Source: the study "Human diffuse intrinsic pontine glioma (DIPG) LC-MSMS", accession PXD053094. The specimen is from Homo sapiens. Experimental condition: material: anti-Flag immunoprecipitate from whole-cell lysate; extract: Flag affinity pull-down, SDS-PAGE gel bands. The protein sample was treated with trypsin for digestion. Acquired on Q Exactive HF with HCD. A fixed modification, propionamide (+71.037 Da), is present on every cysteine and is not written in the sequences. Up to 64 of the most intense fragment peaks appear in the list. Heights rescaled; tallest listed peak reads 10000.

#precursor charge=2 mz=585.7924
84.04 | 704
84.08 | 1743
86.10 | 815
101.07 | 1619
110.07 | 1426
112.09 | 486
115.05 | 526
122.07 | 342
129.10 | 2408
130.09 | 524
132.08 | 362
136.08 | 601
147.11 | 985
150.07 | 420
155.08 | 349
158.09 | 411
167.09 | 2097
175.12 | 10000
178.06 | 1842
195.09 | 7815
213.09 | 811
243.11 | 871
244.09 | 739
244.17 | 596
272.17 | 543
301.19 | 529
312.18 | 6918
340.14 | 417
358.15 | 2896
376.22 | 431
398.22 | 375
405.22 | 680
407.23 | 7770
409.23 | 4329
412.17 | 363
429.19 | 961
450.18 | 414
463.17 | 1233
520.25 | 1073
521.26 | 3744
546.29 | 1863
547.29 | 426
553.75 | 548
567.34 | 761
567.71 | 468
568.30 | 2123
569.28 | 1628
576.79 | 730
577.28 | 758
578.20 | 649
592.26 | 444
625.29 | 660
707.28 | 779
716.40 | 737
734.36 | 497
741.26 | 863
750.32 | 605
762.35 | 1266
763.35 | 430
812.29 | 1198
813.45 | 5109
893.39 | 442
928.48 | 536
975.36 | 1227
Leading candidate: GGQDPGLHPHR
Conf.: 99%
Other contenders: none
Precursor error: +1.1 ppm | Share of listed intensity explained: 54% | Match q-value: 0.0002 | Protein's organism: Homo sapiens | Measured neutral mass: 1169.570 Da | Residues the ladder does not order: G6-L7
Ions assigned:
- 84.04: imm(Q-NH3)
- 86.10: imm(L/I)
- 101.07: imm(Q)
- 110.07: imm(H)
- 112.09: imm(R-NH3)
- 115.05: b2
- 155.08: PG internal
- 158.09: y1-NH3
- 175.12: y1
- 213.09: DP internal
- 243.11: b3
- 244.09: QD internal
- 312.18: y2
- 405.22: PGLH internal
- 407.23: y7^2
- 409.23: y3
- 520.25: y9-NH3^2
- 546.29: y4
- 576.79: parent-H2O^2
- 577.28: parent-NH3^2
- 625.29: b7
- 716.40: y6
- 734.36: a8
- 762.35: b8
- 813.45: y7
- 928.48: y8